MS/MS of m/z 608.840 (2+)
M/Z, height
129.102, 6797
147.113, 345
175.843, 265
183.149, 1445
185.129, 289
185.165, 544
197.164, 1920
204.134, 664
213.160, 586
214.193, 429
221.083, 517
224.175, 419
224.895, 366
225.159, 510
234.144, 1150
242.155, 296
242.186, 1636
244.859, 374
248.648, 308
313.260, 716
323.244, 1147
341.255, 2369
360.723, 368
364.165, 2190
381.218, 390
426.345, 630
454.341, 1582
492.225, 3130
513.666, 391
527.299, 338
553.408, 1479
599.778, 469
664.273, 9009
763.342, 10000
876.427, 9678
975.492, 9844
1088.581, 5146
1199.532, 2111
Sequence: KLVIVGDGAC(+57.02)GK
Match confidence: 0.99
Other contenders: -
Mods: carbamidomethylation on C10
Calculated mass: 1215.6645 Da
Explained intensity: 86%
Bond coverage: 9 of 11
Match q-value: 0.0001
Order not shown by the fragments: G6-D7, G8-A9
Matched peaks: y8+ (763.342); y10+ (975.492); y9+ (876.427); y7+ (664.273); y1-H2O+ (129.102); y11+ (1088.581); y5+ (492.225); b3+ (341.255); y3+ (364.165); b2+ (242.186); b4+ (454.341); b5+ (553.408); b3-H2O+ (323.244); a3+ (313.260); y2+ (204.134); a4+ (426.345); int(LV) (213.160); int(LV-CO) (185.165); b2-NH3+ (225.159); a2+ (214.193); b2-H2O+ (224.175); y1+ (147.113)

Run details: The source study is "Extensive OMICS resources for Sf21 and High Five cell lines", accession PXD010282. The study covers Spodoptera frugiperda and Trichoplusia ni. Conditions of this sample: strain: High Five; material: cells; extract: tryptic peptides, high pH reversed-phase prefractionated; method: MaxQuant Andromeda peak list, HCD FTMS. Cleavage enzyme: trypsin. The peak lists were processed by MaxQuant, which moves fragments of known charge to their 1+ m/z.